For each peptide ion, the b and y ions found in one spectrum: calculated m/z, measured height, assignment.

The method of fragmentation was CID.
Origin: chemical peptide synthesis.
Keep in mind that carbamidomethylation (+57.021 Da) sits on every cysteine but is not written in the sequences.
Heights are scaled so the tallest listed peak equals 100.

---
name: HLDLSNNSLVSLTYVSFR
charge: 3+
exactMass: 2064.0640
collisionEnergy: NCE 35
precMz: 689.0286
x: [240.134, 251.150, 322.187, 336.179, 366.177, 409.219, 441.209, 443.245, 479.261, 486.761, 497.751, 508.288, 536.295, 547.285, 566.293, 590.801, 636.353, 647.344, 671.351, 680.336, 772.399, 779.399, 793.912, 794.379, 828.933, 850.454, 872.449, 881.411, 885.483, 945.983, 964.510, 972.515, 994.495, 1071.583, 1093.564, 1184.667, 1394.727]
I: [1, 2, 29, 1, 2, 15, 11, 3, 6, 8, 19, 22, 14, 23, 9, 18, 15, 37, 64, 47, 39, 14, 4, 4, 38, 7, 100, 8, 10, 11, 5, 22, 14, 19, 4, 1, 1]
annotation: ["b4++", "b2", "y2", "y5++", "b3", "y3", "b8++", "y7++", "b4", "y8++", "b9++", "y4", "y9++", "b10++", "b5", "b11++", "y11++", "b12++", "y5", "b6", "y6", "b14++", "y14++", "b7", "b15++", "y15++", "b16++", "b8", "y7", "b17++", "y17++", "y8", "b9", "y9", "b10", "y10", "b13"]

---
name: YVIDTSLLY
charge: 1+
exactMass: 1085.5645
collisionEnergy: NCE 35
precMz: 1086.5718
x: [376.223, 408.249, 491.250, 495.281, 592.298, 596.329, 679.330, 711.356, 792.414, 824.440, 905.498, 923.508]
I: [1, 1, 5, 1, 4, 2, 10, 3, 57, 4, 100, 2]
annotation: ["b3", "y3", "b4", "y4", "b5", "y5", "b6", "y6", "b7", "y7", "b8", "y8"]

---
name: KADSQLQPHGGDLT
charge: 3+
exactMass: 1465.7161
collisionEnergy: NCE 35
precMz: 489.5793
x: [158.087, 200.139, 233.150, 265.632, 300.143, 315.166, 322.174, 348.177, 348.669, 386.203, 402.198, 405.198, 412.698, 434.730, 462.219, 469.241, 503.259, 530.257, 533.270, 560.281, 576.786, 599.278, 617.794, 634.299, 643.341, 669.818, 674.336, 696.331, 771.400, 824.390, 868.452, 937.474, 1005.511]
I: [1, 1, 1, 1, 1, 2, 6, 1, 2, 11, 1, 1, 2, 1, 2, 4, 2, 9, 1, 1, 1, 1, 9, 4, 8, 1, 100, 9, 6, 1, 1, 1, 1]
annotation: ["b3++", "b2", "y2", "b5++", "y6++", "b3", "b6++", "y3", "y7++", "b7++", "b4", "y4", "y8++", "b8++", "y5", "y9++", "b9++", "b5", "y10++", "b11++", "y11++", "y6", "b12++", "y12++", "b6", "y13++", "b13++", "y7", "b7", "y8", "b8", "y9", "b9"]